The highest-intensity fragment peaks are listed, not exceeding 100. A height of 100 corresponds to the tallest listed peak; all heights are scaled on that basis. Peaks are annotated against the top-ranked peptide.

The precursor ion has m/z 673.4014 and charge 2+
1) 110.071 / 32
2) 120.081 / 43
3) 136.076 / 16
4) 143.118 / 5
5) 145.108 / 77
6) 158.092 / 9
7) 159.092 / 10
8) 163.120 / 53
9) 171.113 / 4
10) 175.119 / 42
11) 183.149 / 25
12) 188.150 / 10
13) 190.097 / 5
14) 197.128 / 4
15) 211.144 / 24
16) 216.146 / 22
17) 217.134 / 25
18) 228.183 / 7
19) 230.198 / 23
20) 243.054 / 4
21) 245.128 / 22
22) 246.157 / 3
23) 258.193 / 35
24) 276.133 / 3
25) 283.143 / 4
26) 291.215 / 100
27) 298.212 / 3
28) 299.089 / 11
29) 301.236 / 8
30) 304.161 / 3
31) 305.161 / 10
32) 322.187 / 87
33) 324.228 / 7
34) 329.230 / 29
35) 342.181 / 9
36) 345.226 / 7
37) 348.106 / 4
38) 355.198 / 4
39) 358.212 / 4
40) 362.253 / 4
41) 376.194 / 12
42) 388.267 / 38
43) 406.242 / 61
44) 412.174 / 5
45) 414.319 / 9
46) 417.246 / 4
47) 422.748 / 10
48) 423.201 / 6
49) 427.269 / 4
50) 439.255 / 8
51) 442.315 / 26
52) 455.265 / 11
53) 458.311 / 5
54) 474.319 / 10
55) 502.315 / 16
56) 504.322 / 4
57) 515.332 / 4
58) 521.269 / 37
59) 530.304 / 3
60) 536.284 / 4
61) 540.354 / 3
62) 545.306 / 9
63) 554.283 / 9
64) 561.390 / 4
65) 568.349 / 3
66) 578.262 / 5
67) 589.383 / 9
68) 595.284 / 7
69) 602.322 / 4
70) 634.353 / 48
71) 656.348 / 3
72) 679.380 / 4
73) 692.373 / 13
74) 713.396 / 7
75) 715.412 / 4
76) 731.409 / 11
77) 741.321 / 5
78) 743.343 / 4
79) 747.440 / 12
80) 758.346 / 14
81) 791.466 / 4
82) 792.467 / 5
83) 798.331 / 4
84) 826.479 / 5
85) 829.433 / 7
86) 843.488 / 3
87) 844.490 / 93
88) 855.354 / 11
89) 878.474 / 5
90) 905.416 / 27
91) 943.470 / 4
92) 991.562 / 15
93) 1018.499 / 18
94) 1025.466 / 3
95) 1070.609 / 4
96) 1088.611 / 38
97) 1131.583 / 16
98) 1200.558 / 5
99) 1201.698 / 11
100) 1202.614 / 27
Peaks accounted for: 120.08 immonium F, 145.11 cleaved tag, 230.20 a1+, 258.19 b1+, 291.22 y1+, 324.23 PII internal, 342.18 PFP internal, 358.21 FPI internal, 406.24 y2+, 422.75 y6++, 439.26 PIID internal, 455.27 PFPI internal, 474.32 a3+, 502.32 b3+, 521.27 y3+, 554.28 PIIDD internal, 568.35 PFPII internal, 634.35 y4+, 747.44 y5+, 826.48 y6-H2O+, 844.49 y6+, 991.56 y7+, 1070.61 y8-H2O+, 1088.61 y8+
Top hit: [+144.1021]-LPFPIIDDK[+144.1021]
Confidence: 0.99
Modified residues: an iTRAQ 4-plex tag on the N-terminus and an iTRAQ 4-plex tag on K9
Matched intensity: 43%
Precursor neutral mass: 1344.788 Da
Order not fixed by the main ion series: none

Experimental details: The material is from Mus musculus. Sample details: material: sperm; itraq mix: Cmtm4 knockout and wild type. Cleaved with trypsin. Recorded on Q Exactive.